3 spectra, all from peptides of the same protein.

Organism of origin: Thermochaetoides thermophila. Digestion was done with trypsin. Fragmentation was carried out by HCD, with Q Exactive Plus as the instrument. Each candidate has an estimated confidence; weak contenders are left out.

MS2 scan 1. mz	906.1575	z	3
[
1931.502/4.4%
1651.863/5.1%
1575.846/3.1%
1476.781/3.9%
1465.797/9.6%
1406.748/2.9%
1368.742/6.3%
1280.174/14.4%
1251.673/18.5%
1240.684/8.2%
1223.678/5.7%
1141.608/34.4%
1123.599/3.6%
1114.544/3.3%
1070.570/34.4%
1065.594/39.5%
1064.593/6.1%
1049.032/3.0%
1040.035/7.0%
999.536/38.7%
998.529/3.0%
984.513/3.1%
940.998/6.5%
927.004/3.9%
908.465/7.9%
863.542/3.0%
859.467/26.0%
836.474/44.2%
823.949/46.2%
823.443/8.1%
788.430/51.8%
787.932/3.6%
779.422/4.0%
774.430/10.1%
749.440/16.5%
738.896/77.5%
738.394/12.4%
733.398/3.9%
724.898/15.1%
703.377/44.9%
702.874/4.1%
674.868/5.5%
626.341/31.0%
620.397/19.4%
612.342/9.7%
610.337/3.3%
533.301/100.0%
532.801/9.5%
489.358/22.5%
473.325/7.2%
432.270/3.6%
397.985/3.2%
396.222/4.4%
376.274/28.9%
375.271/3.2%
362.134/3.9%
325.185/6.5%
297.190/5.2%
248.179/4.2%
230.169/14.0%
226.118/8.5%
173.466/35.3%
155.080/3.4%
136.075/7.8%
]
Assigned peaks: y1 +K(tmt) at 376.274, y2 +I at 489.358, y3 +M at 620.397, y4 +E at 749.440, y5 +S at 836.474, y6 +Y at 999.536, y7 +A at 1070.570, y8 +A at 1141.608, y9 +V at 1240.684, y11 +GA at 1368.742, y12 +P at 1465.797, y12^2+ at 733.398, y13 +W at 1651.863, b3 +(tmt)-FK(tmt)E at 863.542, b3^2+ at 432.270, b5 +SD at 1065.594, b5^2+ at 533.301, b6 +W at 1251.673, b6^2+ at 626.341, b7^2+ +P at 674.868, b8^2+ +G at 703.377, b9 +A at 1476.781, b9^2+ at 738.896, b10 +V at 1575.846, b10^2+ at 788.430, b11^2+ +A at 823.949, b12^2+ +A at 859.467, b13^2+ +Y at 940.998, b14^2+ +S at 984.513, b15^2+ +E at 1049.032, y8-H2O at 1123.599, b10-H2O^2+ at 779.422, b15-H2O^2+ at 1040.035, a6 at 1223.678, int. PG at 155.080, int. PGA at 226.118, int. PGAV at 325.185, int. PGAVA at 396.222, Imm-Y at 136.075, cleaved tag at 230.169
Proposed sequence: (tmt)-FK(tmt)ESDWPGAVAAYSEMIK(tmt) - confident

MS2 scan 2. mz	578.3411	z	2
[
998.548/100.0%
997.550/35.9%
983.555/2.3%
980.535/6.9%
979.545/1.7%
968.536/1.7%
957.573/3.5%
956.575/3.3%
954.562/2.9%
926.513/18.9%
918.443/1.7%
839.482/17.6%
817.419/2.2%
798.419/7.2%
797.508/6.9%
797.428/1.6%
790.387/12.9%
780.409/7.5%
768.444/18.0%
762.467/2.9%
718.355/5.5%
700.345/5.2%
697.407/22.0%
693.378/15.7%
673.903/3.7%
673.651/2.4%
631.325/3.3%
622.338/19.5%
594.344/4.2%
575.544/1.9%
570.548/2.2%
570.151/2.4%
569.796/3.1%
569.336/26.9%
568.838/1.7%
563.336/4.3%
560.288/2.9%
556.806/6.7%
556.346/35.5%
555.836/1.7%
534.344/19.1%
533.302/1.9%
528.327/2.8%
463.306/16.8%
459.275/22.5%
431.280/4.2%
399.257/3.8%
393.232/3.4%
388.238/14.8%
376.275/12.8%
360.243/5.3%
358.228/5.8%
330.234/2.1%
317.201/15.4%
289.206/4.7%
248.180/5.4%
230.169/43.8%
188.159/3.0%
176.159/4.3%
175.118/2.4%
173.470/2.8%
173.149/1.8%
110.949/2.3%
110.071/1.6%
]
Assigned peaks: y1 +K(tmt) at 376.275, y2 +S at 463.306, y3 +A at 534.344, y4 +Y at 697.407, y5 +A at 768.444, y6 +A at 839.482, b1 +(tmt)-S at 317.201, b2 +A at 388.238, b3 +A at 459.275, b4 +Y at 622.338, b5 +A at 693.378, b6 +S at 780.409, a1 at 289.206, a2 at 360.243, a3 at 431.280, a4 at 594.344, prec-H2O^2+ at 569.336, cleaved tag at 230.169
Proposed sequence: (tmt)-SAAYASK(tmt) - confident

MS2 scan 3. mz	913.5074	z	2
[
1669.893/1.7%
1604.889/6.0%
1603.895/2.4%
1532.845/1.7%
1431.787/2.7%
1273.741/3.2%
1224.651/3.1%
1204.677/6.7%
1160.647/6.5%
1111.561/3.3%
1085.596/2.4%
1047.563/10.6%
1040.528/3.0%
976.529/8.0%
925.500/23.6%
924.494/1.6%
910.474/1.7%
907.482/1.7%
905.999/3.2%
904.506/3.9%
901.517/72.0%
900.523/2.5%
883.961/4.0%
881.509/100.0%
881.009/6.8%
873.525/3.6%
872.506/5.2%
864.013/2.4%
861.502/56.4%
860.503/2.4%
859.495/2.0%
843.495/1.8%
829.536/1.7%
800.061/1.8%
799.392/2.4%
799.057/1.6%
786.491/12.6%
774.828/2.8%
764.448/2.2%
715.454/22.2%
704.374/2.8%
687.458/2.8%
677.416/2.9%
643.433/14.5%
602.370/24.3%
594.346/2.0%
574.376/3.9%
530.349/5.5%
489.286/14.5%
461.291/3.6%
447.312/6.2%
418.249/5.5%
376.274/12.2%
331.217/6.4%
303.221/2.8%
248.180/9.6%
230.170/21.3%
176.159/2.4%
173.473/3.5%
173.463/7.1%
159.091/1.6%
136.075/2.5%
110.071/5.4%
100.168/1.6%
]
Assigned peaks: y1 +K(tmt) at 376.274, y2 +A at 447.312, y3 +M(ox) at 594.346, y6 +PSF at 925.500, y7 +D at 1040.528, y8 +A at 1111.561, y9 +L at 1224.651, b1 +(tmt)-T at 331.217, b2 +S at 418.249, b3 +A at 489.286, b4 +L at 602.370, b5 +L at 715.454, b6 +A at 786.491, b7 +D at 901.517, b9 +PS at 1085.596, y3-CH4SO at 530.349, y4-CH4SO at 677.416, y5-CH4SO at 764.448, y6-CH4SO at 861.502, y6-H2O at 907.482, y7-CH4SO at 976.529, y8-CH4SO at 1047.563, y9-CH4SO at 1160.647, y10-CH4SO at 1273.741, a1 at 303.221, a3 at 461.291, a4 at 574.376, a5 at 687.458, a7 at 873.525, prec-CH4SO^2+ at 881.509, prec-H2O^2+ at 904.506, cleaved tag at 230.170
Proposed sequence: (tmt)-TSALLADPSFM(ox)AK(tmt) - confident

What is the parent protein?
Putative heat shock protein (CTHT_0055270, G0SBY8, Chaetomium thermophilum).

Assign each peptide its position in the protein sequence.
SAAYASK (45-51), TSALLADPSFMAK (154-166), FKESDWPGAVAAYSEMIK (402-419).

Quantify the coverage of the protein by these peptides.
Coverage 7% (38/583 residues).